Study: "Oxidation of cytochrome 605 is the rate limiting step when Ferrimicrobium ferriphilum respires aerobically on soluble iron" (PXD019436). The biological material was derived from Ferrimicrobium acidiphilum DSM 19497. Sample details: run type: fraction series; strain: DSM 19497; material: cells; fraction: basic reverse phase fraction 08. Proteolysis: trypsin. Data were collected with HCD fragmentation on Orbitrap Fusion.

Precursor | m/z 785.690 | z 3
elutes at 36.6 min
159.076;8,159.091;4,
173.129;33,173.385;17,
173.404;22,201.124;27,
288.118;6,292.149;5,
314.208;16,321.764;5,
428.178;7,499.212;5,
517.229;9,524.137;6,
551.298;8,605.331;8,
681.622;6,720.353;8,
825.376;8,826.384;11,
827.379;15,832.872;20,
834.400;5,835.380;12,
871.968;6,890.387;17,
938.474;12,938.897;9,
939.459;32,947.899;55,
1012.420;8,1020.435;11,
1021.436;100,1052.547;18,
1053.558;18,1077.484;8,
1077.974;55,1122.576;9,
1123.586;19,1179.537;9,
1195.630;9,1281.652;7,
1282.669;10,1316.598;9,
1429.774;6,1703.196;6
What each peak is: 605.331 y5; 720.353 y6; 835.380 y7; 1179.537 y10; 1316.598 y11; 832.872 y14²⁺; 890.387 y15²⁺; 947.899 y16²⁺; 1021.436 y17²⁺; 1077.974 y18²⁺; 201.124 b2; 314.208 b3; 938.897 y16-H2O²⁺; 1012.420 y17-H2O²⁺; 173.129 a2; 159.076 int(SA); 159.091 Imm-W
Best hit: SLLFDDGYQHSAWN[+0.9840]DSTELR (high)
Mods: deamidation on N14
Elemental formula: C103H147N27O37
Explained intensity: 57%
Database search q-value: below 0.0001
Neutral mass: 2354.048 Da
Stretches of unproven order: S1-L2, G7-Q9, S11-W13, S16-R20